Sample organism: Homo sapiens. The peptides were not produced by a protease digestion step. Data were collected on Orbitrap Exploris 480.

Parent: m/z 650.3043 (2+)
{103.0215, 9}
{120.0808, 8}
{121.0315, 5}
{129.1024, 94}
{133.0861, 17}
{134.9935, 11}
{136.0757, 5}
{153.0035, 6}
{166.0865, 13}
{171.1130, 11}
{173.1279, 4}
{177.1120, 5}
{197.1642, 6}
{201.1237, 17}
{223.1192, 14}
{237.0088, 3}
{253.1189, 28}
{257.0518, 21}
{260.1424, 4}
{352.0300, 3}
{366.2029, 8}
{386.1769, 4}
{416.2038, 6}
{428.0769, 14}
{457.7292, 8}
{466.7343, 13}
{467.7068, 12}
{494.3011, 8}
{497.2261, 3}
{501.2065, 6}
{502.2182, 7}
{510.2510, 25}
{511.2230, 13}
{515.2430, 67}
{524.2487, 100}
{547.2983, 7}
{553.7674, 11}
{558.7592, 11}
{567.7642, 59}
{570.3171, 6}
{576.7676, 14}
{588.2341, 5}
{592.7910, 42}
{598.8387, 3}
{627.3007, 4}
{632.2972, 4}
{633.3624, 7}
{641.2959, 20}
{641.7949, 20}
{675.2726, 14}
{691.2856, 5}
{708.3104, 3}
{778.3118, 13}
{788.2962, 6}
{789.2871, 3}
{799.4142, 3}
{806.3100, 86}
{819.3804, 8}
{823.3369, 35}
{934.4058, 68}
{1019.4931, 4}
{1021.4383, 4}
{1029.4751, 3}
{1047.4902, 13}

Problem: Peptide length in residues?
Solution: The peptide is 11 residues long.

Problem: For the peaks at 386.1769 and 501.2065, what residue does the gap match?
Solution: Subtraction gives 115.0296, which matches the residue mass of aspartate (D) (115.0269).

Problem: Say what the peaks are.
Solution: 166.09: y1+, 253.12: y2+, 366.20: y3+, 494.30: y4+, 592.79: y10++, 386.18: b3+, 501.21: b4+, 588.23: b5+, 675.27: b6+, 806.31: b7+, 934.41: b8+, 467.71: b8++, 1047.49: b9+, 524.25: b9++, 567.76: b10++, 788.30: b7-H2O+, 789.29: b7-NH3+, 1029.48: b9-H2O+, 515.24: b9-H2O++, 558.76: b10-H2O++, 778.31: a7+, 1019.49: a9+, 641.30: prec-H2O++, 641.79: prec-NH3++, 173.13: int LS-CO, 201.12: int LS, 260.14: int MK, 120.08: imm F

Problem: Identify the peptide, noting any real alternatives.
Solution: DNRDSSMKLSF
Assignment confidence: 99%
Also possible: none in contention

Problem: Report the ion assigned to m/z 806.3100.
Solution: mz=806.3100; ion=b7+; description=the first 7 residues (DNRDSSM), charge 1+

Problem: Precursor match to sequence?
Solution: The deviation from the calculated m/z of 650.3035 is +1.2 ppm.

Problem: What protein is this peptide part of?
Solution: Chromogranin-A (CHGA, P10645), residues 366 to 376.

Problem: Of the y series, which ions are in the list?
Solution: y1, y2, y3, y4 and y10.